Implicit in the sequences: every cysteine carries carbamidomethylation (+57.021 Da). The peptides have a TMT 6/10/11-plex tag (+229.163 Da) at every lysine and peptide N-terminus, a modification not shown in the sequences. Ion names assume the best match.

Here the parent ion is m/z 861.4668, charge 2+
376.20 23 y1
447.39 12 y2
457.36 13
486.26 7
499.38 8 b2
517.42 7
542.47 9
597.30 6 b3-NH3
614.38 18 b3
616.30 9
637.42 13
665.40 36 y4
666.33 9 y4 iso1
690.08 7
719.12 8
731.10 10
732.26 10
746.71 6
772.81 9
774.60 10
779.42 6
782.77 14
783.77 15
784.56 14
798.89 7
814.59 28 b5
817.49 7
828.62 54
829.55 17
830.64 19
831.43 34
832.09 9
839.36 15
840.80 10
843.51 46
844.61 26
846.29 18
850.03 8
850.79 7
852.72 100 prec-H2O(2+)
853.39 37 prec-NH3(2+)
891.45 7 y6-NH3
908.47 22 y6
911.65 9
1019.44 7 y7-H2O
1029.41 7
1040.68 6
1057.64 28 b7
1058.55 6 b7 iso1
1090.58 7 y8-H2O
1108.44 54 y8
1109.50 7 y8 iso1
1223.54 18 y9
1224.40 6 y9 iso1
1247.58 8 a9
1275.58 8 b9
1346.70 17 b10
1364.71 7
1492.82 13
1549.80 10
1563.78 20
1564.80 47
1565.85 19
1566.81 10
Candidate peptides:
1. LRDAENESMAK 99%
PTMs: only the fixed ones
Chemical formula: C66[13C]8H126N18[15N]2O24S
Calculated monoisotopic mass: 1720.9184 Da
Precursor mass error: +0.4 ppm
Share of listed intensity explained: 44%
Bonds covered: 6 of 10
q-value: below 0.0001
Protein match: Formin-like protein 1 (FMNL1, O95466)

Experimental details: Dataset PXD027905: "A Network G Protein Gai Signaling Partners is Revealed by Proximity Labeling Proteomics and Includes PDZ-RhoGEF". Sample origin: Homo sapiens. The study used BioID2 proximity labeling in intact cells to find proteins that selectively interact with the GTP-bound (active) form of Gαi1. Biotinylated proteins from cells expressing BioID2-tagged Gαi1 constructs, including a constitutively active mutant, were compared by TMT 10-plex quantitative proteomics. All conditions are multiplexed in one pooled, fractionated sample. Protein digestion was performed with trypsin. Instrument: Orbitrap Fusion (fragmentation by CID). Fragment m/z values are accurate only to about 0.5.